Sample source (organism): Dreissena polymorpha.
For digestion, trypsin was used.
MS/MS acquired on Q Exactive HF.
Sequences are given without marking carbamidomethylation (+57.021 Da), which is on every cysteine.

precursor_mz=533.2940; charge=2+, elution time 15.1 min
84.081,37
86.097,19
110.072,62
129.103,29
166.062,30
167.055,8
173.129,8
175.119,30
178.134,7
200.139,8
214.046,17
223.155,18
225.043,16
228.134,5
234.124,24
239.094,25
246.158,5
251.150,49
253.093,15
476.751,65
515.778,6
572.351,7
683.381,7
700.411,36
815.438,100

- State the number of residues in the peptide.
  It contains 9 residues.

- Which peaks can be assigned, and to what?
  {"y1": 175.119, "y2": 246.158, "y5": 572.351, "y6": 700.411, "y7": 815.438, "y8^2": 476.751, "b2": 251.150, "y6-17": 683.381, "a2": 223.155, "int QV-28": 200.139, "int QV": 228.134, "int HD": 253.093, "imm L/I": 86.097, "imm H": 110.072}

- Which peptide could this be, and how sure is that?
  LHDQQVVAR (99%)